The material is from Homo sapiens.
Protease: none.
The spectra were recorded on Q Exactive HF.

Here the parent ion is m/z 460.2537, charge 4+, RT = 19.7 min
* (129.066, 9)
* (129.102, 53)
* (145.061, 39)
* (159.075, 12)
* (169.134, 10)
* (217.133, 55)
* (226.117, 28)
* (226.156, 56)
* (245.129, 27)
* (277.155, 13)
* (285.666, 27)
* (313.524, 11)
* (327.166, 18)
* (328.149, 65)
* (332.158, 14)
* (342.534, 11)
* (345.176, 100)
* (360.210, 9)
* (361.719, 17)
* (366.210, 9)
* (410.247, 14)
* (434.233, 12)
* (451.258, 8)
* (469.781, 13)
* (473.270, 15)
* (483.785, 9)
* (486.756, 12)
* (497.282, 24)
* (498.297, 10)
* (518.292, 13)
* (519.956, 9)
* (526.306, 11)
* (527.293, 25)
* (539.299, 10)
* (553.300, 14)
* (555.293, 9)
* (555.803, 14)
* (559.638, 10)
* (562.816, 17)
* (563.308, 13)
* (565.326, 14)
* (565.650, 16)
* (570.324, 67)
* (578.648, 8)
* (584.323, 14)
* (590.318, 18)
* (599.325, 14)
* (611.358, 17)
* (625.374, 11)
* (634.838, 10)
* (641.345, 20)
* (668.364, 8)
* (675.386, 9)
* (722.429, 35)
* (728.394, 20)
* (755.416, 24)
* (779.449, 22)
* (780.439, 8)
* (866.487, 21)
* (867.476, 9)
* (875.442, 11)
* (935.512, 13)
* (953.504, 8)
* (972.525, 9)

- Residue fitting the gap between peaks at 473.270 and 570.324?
  The observed gap, 97.054, agrees with the residue mass of proline (P), 97.053.

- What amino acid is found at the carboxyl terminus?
  T = threonine.

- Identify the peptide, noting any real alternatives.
  SGPVRSGPKPFSAPKPQT (very high, 99%)

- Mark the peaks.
  b2+ at 145.061, internal-SA at 159.075, internal-PF-CO at 217.133, internal-PQ at 226.117, internal-PK at 226.156, internal-PF at 245.129, y5-NH3++ at 277.155, y5++ at 285.666, y3-H2O+ at 327.166, y3-NH3+ at 328.149, internal-PFS at 332.158, y3+ at 345.176, y4+ at 473.270, y9++ at 486.756, b5+ at 497.282, y5-NH3+ at 553.300, b11++ at 555.803, y16+++ at 565.326, y5+ at 570.324, b6+ at 584.323, b12-H2O++ at 590.318, b12++ at 599.325, b13++ at 634.838, b7+ at 641.345, y7+ at 728.394, b9+ at 866.487, y17-NH3++ at 867.476, y9+ at 972.525

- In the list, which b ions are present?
  b2, b5, b6, b7, b9, b11, b12 and b13.

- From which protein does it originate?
  Adenylyl cyclase-associated protein 1 (CAP1, Q01518), residues 290 to 307.